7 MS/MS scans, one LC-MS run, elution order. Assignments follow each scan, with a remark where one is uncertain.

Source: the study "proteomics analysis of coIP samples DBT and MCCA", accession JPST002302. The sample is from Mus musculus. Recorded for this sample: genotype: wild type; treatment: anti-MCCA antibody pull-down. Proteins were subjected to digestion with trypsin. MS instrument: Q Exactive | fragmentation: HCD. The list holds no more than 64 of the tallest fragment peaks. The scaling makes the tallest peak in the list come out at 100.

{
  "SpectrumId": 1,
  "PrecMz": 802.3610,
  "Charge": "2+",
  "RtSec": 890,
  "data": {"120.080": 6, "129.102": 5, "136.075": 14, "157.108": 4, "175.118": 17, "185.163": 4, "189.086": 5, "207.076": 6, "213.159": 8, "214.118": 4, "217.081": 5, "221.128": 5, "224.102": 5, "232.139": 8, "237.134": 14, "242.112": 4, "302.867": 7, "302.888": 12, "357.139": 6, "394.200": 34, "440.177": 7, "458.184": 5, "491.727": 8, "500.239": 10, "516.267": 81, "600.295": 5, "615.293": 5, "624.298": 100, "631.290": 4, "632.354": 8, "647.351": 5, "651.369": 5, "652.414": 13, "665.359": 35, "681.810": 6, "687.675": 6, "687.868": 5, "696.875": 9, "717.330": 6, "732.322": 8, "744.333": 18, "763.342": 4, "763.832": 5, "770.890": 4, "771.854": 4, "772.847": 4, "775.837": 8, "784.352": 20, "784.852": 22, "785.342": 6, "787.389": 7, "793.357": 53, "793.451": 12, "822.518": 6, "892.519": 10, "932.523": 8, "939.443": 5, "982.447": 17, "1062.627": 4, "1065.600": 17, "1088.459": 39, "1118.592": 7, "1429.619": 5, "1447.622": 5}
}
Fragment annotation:
  175.118 y1 +R
  232.139 y2 +G
  516.267 y4 +HF
  631.290 y5 +D
  787.389 y6 +R
  394.200 y6++
  500.239 y8++ +PD
  624.298 y10++ +TF
  681.810 y11++ +D
  717.330 y12++ +A
  242.112 b2 +(+42.01)-QA
  357.139 b3 +D
  458.184 b4 +T
  1088.459 b9
  1429.619 b12 +HFG
  157.108 y1-H2O
  982.447 y8-NH3
  491.727 y8-NH3++
  615.293 y10-H2O++
  224.102 b2-H2O
  440.177 b4-H2O
  214.118 a2
  793.357 parent-H2O++
  189.086 DT-CO internal
  217.081 DT internal
  120.080 imm(F)
Best hit: (+42.01)-QADTFPDRDHFGR
Est. probability: 90%
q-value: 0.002
Protein match: Methylcrotonoyl-CoA carboxylase beta chain, mitochondrial (Mccc2, Q3ULD5)
Species: Mus musculus

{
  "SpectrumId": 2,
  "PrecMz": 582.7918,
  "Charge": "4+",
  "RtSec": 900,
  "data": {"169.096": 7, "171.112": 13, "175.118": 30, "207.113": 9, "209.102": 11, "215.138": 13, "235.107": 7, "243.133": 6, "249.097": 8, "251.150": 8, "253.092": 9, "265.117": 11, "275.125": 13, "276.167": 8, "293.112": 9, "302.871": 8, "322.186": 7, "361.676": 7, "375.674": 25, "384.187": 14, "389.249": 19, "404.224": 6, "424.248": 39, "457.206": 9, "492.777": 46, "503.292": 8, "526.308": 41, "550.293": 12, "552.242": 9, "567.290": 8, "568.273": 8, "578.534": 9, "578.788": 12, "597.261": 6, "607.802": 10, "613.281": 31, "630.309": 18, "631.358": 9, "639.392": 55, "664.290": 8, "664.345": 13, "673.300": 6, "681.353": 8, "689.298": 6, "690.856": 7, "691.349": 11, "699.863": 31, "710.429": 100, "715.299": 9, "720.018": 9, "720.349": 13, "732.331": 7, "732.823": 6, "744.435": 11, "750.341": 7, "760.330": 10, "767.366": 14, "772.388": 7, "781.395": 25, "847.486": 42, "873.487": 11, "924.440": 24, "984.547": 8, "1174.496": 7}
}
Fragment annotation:
  175.118 y1 +R
  276.167 y2 +T
  389.249 y3 +L
  526.308 y4 +H
  639.392 y5 +L
  710.429 y6 +A
  847.486 y7 +H
  424.248 y7++
  984.547 y8 +H
  492.777 y8++
  550.293 y9++ +D
  607.802 y10++ +D
  664.345 y11++ +L
  699.863 y12++ +A
  781.395 y13++ +Y
  720.018 y19+++
  171.112 b1 +(+42.01)-K
  630.309 b6
  767.366 b7 +H
  384.187 b7++
  690.856 y12-H2O++
  691.349 y12-NH3++
  772.388 y13-H2O++
  613.281 b6-NH3
  750.341 b7-NH3
  375.674 b7-NH3++
  457.206 b8-NH3++
  664.290 b12-NH3++
  732.331 b13-H2O++
  732.823 b13-NH3++
  578.534 parent-NH3++++
  207.113 YA-CO internal
  209.102 HA internal
  215.138 LT internal
  235.107 YA internal
  251.150 LH internal
  253.092 DH internal
  275.125 HH internal
  322.186 HAL internal
  578.788 parent-NH3++++ isotope
  720.349 y19+++ isotope
Best hit: (+42.01)-KSGVTDHYALDDHHALHLTR
Est. probability: 85%
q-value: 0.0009
Protein match: Methylcrotonoyl-CoA carboxylase beta chain, mitochondrial (Mccc2, Q3ULD5)
Species: Mus musculus

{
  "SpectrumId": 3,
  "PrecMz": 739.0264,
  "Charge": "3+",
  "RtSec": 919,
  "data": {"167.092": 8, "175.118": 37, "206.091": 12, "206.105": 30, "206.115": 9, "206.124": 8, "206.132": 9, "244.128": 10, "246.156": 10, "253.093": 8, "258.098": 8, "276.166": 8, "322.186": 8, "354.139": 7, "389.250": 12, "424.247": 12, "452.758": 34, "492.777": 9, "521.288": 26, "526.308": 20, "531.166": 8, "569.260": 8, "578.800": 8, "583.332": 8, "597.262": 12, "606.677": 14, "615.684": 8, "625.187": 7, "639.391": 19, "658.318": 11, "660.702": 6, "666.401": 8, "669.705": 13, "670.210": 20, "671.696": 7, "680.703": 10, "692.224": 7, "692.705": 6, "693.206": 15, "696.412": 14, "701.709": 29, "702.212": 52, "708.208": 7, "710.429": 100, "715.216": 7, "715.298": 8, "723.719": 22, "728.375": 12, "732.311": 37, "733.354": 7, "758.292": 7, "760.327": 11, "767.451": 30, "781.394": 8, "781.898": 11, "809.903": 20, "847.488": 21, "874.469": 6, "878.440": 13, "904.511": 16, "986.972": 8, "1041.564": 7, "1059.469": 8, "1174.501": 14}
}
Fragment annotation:
  175.118 y1 +R
  276.166 y2 +T
  389.250 y3 +L
  526.308 y4 +H
  639.391 y5 +L
  710.429 y6 +A
  904.511 y7 +H(+57.02)
  452.758 y7++
  1041.564 y8 +H
  521.288 y8++
  578.800 y9++ +D
  728.375 y12++ +ALD
  809.903 y13++ +Y
  878.440 y14++ +H
  244.128 b3 +SGV
  597.262 b6 +TDH
  760.327 b7 +Y
  1059.469 b10 +ALD
  1174.501 b11 +D
  733.354 parent-NH3+++
  253.093 DH internal
  322.186 ALH internal
  354.139 TDH internal
Best hit: SGVTDHYALDDHH(+57.02)ALHLTR
Est. probability: 30%
Other possibilities: SGVTDHYALDDH(+57.02)HALHLTR 30%; SGVTDHYALDDHHALH(+57.02)LTR 15%
The doubt is over which residue is modified.

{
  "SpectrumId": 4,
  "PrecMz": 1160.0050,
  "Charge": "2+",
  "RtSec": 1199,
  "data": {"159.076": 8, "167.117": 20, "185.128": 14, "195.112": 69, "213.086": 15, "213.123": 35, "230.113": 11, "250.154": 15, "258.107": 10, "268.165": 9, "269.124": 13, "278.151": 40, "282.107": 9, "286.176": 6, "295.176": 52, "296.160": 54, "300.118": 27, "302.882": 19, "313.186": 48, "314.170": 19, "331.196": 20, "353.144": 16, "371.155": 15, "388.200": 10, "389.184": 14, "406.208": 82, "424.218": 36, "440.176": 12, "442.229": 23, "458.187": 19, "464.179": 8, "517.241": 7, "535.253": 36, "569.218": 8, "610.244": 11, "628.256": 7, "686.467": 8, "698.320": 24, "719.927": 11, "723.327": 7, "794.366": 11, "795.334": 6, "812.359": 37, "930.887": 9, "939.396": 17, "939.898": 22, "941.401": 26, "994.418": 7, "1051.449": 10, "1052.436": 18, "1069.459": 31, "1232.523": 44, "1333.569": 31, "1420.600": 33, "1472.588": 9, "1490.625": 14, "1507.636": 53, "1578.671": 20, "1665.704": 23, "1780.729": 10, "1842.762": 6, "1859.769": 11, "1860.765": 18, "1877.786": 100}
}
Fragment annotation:
  278.151 y2 +MK
  406.208 y3 +Q
  535.253 y4 +E
  698.320 y5 +Y
  812.359 y6 +N
  941.401 y7 +E
  1069.459 y8 +Q
  1232.523 y9 +Y
  1333.569 y10 +T
  1420.600 y11 +S
  1578.671 y13 +AS
  1665.704 y14 +S
  1780.729 y15 +D
  1877.786 y16 +P
  939.396 y16++
  213.123 b2 +(+42.01)-LG
  314.170 b3 +T
  442.229 b4 +Q
  388.200 y3-H2O
  389.184 y3-NH3
  517.241 y4-H2O
  795.334 y6-NH3
  1051.449 y8-H2O
  1052.436 y8-NH3
  1859.769 y16-H2O
  1860.765 y16-NH3
  930.887 y16-NH3++
  994.418 y17-H2O++
  195.112 b2-H2O
  296.160 b3-H2O
  424.218 b4-H2O
  723.327 b7-H2O
  794.366 b8-H2O
  1490.625 b14-NH3
  185.128 a2
  286.176 a3
  159.076 GT internal
  213.086 PD internal
  230.113 TQ internal
  258.107 QE internal
  282.107 PDS-H2O internal
  300.118 PDS internal
  371.155 PDSA internal
  458.187 PDSAS internal
  939.898 y16++ isotope
Best hit: (+42.01)-LGTQPDSASSTYQENYEQMK
Est. probability: 85%
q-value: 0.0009
Protein match: Methylcrotonoyl-CoA carboxylase beta chain, mitochondrial (Mccc2, Q3ULD5)
Species: Mus musculus

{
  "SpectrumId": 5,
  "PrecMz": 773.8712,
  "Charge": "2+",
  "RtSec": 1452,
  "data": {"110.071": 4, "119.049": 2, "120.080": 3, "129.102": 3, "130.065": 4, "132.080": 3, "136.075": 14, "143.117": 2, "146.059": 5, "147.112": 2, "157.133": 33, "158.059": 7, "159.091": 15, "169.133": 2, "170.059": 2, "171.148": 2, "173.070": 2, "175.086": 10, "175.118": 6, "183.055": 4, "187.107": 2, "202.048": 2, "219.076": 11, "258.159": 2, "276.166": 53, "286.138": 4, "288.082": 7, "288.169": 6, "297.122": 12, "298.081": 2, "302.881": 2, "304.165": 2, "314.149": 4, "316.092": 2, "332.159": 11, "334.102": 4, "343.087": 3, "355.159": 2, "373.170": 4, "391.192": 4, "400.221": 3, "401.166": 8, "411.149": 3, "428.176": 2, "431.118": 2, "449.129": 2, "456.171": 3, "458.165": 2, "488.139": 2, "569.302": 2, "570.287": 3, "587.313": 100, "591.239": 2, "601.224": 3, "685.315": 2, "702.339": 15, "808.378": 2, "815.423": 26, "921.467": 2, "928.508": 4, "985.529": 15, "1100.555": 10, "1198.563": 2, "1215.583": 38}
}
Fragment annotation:
  175.118 y1 +R
  276.166 y2 +T
  391.192 y3 +D
  587.313 y5 +PV
  702.339 y6 +D
  815.423 y7 +I
  928.508 y8 +I
  985.529 y9 +G
  1100.555 y10 +D
  1215.583 y11 +D
  332.159 b2 +LW(+31.99)
  569.302 y5-H2O
  570.287 y5-NH3
  685.315 y6-NH3
  1198.563 y11-NH3
  314.149 b2-H2O
  601.224 b5-H2O
  304.165 a2
  286.138 DGI internal
  288.082 DDG internal
  334.102 W(+31.99)D internal
  401.166 DDGI internal
  449.129 W(+31.99)DD internal
  159.091 imm(W)
Best hit: LW(+31.99)DDGIIDPVDTR
Est. probability: 90%
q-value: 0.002
Protein match: Methylcrotonoyl-CoA carboxylase beta chain, mitochondrial (Mccc2, Q3ULD5)
Species: Mus musculus

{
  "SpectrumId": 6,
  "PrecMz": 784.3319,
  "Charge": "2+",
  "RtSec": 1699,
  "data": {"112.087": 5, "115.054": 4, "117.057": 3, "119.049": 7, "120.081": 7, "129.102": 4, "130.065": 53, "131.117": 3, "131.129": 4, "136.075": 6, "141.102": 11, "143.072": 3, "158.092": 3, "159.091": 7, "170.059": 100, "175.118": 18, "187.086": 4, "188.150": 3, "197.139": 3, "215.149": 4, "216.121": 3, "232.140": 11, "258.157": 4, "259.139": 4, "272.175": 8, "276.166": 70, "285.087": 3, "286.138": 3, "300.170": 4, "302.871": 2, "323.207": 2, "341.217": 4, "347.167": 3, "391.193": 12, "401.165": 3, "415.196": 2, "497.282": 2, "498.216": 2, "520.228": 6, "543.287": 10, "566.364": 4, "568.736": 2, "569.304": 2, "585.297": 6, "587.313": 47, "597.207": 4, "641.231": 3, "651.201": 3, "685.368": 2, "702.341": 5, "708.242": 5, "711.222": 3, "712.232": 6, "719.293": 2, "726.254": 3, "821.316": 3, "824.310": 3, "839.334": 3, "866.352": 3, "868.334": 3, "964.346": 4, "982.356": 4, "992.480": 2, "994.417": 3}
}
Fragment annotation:
  175.118 y1 +R
  276.166 y2 +T
  391.193 y3 +D
  587.313 y5 +PV
  868.334 y7 +ID(+52.91)
  300.170 b2 +LW
  415.196 b3 +D
  158.092 y1-NH3
  258.157 y2-H2O
  259.139 y2-NH3
  569.304 y5-H2O
  272.175 a2
  286.138 DGI internal
  401.165 DDGI internal
  112.087 imm(R-NH3)
  159.091 imm(W)
Best hit: LWDDGIIDPVDTR with an iron(III) ion in place of three protons (+52.911 Da); the site is not settled
Est. probability: 90%
Protein match: Methylcrotonoyl-CoA carboxylase beta chain, mitochondrial (Mccc2, Q3ULD5)
Species: Mus musculus

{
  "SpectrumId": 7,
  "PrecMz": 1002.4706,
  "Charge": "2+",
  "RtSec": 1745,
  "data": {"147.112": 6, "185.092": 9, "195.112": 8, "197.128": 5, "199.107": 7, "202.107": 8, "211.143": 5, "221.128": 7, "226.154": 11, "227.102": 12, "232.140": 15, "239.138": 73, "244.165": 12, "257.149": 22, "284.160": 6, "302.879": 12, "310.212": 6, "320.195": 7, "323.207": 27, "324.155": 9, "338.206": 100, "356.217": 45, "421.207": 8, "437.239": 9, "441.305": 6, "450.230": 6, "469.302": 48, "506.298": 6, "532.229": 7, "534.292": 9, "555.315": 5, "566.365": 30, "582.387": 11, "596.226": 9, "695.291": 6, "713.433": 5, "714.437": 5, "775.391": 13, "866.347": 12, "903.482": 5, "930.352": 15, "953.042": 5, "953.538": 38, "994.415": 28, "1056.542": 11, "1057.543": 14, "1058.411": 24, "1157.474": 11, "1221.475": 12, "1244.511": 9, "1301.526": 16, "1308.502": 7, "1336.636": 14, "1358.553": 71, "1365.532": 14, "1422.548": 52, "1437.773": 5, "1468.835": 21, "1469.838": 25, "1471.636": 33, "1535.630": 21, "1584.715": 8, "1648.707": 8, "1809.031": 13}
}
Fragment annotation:
  232.140 y2 +GR
  596.226 y5 +GM(+15.99)C(+57.02)
  930.352 y8 +GNY
  1058.411 y10 +GA
  1221.475 y11 +Y
  1308.502 y12 +S
  1365.532 y13 +G
  1422.548 y14 +G
  1535.630 y15 +I
  1648.707 y16 +I
  257.149 b2 +(+42.01)-IT
  356.217 b3 +V
  469.302 b4 +I
  582.387 b5 +I
  532.229 y5-CH4SO
  695.291 y6-CH4SO
  994.415 y10-CH4SO
  1157.474 y11-CH4SO
  1244.511 y12-CH4SO
  1301.526 y13-CH4SO
  1358.553 y14-CH4SO
  1471.636 y15-CH4SO
  1584.715 y16-CH4SO
  239.138 b2-H2O
  338.206 b3-H2O
  441.305 a4
Best hit: (+42.01)-ITVIIGGSYGAGNYGM(+15.99)C(+57.02)GR
Est. probability: 85%
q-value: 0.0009
Protein match: Methylcrotonoyl-CoA carboxylase beta chain, mitochondrial (Mccc2, Q3ULD5)
Species: Mus musculus